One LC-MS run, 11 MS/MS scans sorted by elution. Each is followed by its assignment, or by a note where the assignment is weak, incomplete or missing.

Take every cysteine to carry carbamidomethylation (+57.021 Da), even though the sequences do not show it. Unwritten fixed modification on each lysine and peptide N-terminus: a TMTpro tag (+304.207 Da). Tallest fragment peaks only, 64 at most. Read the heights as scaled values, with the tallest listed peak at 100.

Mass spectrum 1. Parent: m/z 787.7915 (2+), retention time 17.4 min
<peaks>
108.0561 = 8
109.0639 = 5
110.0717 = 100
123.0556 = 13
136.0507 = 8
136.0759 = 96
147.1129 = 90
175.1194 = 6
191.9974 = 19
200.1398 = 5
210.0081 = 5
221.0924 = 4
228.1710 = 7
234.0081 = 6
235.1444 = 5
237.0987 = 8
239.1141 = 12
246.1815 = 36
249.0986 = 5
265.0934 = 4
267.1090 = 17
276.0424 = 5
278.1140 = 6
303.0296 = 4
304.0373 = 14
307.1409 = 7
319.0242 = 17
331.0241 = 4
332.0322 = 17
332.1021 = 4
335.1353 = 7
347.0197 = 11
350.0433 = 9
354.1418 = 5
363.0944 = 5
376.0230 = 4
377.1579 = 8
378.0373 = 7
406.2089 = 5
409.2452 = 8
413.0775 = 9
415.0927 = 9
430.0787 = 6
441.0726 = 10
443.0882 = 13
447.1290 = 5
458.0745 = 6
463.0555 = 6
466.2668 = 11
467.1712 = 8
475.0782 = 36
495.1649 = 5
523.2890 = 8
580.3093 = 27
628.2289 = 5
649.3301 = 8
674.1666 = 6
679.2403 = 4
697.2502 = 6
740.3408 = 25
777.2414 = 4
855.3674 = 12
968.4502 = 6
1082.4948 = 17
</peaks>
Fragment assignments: -
Best candidate: none found

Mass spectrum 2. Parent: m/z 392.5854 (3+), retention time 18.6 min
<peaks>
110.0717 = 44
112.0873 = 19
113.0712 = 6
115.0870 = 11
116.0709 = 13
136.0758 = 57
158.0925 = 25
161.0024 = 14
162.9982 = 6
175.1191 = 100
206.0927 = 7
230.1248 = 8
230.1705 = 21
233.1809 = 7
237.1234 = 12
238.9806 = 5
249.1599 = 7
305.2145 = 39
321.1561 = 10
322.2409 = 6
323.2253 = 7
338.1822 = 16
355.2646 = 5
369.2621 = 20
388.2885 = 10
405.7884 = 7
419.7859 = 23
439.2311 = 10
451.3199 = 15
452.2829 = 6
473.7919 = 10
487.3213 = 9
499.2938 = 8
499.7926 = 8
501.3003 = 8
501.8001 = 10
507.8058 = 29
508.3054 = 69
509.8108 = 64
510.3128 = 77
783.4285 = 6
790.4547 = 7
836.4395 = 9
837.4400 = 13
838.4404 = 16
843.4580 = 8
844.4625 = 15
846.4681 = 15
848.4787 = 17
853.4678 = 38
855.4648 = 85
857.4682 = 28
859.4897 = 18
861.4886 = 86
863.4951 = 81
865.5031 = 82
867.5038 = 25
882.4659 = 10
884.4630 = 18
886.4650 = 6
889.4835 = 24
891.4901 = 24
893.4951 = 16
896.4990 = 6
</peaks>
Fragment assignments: -
Best candidate: no reliable match

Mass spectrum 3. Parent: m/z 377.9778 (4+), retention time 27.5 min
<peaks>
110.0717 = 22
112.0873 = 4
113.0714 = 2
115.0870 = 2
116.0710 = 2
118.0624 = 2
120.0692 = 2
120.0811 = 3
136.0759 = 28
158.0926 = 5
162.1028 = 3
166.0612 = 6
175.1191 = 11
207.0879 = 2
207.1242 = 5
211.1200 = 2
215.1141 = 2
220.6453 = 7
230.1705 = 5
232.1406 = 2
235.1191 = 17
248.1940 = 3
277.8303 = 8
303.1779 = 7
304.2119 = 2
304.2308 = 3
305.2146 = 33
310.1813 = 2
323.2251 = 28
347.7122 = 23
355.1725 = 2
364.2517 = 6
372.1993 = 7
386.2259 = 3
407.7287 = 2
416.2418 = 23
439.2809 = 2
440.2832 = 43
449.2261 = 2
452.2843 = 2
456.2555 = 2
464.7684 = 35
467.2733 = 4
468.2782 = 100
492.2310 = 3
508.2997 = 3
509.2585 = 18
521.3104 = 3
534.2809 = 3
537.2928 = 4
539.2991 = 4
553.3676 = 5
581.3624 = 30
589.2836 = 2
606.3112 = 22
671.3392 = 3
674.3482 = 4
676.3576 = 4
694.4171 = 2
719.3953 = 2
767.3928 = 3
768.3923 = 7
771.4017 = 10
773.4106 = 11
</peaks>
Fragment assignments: -
Best candidate: unknown

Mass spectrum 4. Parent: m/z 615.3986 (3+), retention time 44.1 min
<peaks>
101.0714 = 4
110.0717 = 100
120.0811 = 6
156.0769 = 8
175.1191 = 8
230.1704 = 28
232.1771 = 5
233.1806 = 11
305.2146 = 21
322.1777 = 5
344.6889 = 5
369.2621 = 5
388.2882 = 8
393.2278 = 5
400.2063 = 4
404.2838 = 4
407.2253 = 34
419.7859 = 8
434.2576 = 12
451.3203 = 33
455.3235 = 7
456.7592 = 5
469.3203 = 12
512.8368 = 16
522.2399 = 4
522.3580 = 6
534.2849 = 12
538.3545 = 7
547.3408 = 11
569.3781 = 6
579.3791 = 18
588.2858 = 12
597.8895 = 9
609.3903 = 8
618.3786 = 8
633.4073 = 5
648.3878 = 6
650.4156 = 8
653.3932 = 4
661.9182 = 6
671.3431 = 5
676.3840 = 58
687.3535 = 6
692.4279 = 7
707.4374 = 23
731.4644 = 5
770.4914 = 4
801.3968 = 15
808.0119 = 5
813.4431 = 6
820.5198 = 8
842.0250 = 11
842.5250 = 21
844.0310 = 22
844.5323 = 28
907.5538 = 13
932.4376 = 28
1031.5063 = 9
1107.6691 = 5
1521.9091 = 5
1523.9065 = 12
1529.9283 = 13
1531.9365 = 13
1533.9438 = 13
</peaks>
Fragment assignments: 451.32 y1 +K, 820.52 y4 +QQL, 907.55 y5 +S, 1107.67 y7 +SL, 369.26 b1^2 +K, 469.32 b3^2 +SL, 512.84 b4^2 +S, 609.39 prec-H2O^3, 101.07 immonium Q, 305.21 cleaved tag
Best candidate: KSLSQQLK
Posterior probability: 45%

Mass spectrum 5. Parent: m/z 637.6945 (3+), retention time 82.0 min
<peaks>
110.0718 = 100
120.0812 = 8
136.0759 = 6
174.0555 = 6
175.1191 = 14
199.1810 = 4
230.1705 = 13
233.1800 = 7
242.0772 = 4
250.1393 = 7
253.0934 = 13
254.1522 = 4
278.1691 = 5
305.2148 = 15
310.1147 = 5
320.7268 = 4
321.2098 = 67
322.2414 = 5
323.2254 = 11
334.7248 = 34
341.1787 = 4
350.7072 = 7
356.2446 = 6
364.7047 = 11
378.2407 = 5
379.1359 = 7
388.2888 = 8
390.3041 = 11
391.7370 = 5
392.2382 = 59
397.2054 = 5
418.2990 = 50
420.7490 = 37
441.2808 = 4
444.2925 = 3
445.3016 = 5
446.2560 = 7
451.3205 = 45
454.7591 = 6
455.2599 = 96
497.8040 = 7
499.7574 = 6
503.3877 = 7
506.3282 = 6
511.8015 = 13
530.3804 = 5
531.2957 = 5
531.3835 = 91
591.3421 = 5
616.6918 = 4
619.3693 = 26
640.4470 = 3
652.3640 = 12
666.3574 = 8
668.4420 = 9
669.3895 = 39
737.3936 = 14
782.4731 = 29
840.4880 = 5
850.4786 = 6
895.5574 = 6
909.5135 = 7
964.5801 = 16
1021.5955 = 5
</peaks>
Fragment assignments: -
Best candidate: none found

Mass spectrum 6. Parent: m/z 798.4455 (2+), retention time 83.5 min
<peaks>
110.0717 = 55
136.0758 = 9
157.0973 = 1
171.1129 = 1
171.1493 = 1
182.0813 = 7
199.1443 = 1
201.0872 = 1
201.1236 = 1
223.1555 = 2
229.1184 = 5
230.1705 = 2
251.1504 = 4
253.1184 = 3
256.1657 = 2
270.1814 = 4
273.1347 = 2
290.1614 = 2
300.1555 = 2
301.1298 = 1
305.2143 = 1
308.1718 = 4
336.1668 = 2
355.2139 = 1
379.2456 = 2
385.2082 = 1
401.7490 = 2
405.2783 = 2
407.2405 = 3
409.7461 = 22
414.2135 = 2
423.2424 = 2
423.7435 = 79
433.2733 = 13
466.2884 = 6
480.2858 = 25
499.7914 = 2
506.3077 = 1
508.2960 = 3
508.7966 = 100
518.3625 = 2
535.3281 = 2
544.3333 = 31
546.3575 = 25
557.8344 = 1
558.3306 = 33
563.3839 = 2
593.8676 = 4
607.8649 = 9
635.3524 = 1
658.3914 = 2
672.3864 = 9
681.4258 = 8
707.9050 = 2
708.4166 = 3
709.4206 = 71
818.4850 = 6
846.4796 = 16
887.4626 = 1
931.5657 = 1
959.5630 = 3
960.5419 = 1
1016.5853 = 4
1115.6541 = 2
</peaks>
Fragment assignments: -
Best candidate: unknown

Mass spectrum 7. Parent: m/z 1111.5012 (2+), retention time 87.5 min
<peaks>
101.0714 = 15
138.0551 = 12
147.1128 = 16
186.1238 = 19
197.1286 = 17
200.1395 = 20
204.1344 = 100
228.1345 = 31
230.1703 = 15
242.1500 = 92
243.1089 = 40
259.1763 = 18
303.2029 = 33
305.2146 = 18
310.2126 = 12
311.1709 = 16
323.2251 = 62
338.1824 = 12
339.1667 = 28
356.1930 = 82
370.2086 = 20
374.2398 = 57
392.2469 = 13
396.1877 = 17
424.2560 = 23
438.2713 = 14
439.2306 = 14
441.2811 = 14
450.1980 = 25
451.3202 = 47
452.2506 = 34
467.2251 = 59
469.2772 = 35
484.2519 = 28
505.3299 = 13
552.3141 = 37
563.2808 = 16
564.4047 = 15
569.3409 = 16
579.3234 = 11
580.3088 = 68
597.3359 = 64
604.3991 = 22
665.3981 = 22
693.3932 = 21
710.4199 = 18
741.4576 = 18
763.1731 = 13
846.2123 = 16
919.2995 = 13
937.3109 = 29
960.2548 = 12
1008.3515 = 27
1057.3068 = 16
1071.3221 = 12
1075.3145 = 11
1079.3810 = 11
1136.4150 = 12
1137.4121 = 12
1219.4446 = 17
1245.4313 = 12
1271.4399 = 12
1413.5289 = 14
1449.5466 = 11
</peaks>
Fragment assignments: -
Best candidate: none found

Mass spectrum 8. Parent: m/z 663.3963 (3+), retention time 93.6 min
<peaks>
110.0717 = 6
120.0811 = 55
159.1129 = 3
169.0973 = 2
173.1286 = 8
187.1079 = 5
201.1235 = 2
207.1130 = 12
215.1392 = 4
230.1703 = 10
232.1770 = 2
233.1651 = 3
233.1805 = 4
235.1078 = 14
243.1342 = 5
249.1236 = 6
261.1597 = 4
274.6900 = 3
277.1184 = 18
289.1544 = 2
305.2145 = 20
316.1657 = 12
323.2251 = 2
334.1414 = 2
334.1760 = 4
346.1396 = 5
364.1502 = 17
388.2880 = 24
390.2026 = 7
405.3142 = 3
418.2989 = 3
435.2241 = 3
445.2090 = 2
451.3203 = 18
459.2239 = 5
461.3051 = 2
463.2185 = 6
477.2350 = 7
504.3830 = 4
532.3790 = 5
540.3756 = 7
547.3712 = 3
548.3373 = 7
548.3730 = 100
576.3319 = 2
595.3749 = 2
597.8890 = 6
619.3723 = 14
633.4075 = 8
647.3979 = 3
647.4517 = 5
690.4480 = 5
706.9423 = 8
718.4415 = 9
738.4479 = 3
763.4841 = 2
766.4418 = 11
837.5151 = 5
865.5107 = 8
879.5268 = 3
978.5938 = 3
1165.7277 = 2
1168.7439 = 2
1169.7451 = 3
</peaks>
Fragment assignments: -
Best candidate: unknown

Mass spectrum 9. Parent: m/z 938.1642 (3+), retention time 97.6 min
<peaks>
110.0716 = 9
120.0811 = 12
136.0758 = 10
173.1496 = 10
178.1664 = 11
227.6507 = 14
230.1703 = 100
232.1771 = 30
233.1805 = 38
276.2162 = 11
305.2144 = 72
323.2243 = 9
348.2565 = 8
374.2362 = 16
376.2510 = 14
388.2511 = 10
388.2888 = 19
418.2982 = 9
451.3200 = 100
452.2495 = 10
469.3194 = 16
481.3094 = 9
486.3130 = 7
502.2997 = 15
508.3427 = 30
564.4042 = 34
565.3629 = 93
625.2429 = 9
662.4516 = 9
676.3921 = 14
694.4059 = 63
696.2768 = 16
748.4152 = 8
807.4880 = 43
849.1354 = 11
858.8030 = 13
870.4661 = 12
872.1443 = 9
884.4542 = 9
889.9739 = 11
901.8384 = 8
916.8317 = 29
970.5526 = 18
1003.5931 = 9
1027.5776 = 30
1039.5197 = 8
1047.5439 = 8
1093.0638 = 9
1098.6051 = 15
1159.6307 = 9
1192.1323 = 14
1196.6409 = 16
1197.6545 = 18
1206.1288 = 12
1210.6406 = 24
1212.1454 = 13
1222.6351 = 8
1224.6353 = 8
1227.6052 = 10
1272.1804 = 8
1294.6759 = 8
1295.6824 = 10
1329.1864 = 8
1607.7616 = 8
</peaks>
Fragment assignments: -
Best candidate: unknown

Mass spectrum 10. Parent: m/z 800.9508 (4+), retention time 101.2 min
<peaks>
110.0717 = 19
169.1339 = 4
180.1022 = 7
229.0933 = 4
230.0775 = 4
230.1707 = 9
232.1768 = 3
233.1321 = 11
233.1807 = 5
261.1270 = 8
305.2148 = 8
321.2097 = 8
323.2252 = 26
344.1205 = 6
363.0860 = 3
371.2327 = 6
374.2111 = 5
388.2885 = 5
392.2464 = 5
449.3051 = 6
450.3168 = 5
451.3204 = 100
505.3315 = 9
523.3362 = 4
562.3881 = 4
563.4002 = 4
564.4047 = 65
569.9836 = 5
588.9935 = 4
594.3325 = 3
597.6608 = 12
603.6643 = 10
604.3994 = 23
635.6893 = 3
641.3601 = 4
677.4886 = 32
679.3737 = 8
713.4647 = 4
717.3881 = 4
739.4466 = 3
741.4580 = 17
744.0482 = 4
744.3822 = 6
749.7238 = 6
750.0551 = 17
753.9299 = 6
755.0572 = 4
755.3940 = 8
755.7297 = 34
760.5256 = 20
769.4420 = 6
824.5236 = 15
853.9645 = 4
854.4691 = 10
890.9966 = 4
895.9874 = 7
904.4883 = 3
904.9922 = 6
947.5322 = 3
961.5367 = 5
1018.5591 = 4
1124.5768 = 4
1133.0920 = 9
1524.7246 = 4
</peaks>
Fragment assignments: -
Best candidate: unidentified

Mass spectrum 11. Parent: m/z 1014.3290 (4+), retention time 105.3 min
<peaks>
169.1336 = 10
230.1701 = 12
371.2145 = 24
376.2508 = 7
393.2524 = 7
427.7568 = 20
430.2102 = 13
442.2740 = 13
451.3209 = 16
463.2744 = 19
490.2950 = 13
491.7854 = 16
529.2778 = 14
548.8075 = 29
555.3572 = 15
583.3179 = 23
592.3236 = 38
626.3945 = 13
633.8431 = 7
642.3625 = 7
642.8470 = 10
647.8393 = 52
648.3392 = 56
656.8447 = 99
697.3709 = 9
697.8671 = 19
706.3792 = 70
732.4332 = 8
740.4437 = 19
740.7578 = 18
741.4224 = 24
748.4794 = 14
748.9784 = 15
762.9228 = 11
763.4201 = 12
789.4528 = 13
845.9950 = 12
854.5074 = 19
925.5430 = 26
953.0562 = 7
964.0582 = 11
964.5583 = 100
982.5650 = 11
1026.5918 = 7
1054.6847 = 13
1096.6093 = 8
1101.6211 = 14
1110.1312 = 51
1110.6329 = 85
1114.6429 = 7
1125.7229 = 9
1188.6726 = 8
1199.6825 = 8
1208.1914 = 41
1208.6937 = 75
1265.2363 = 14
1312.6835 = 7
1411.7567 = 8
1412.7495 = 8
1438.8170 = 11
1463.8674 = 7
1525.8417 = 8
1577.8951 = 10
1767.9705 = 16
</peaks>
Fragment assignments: -
Best candidate: not identified

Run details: Sample details: organism: Homo sapiens; influenza A virus; strain: A549; material: cells; fraction: F14. Proteins were cut into peptides with trypsin. The fragmentation method was HCD.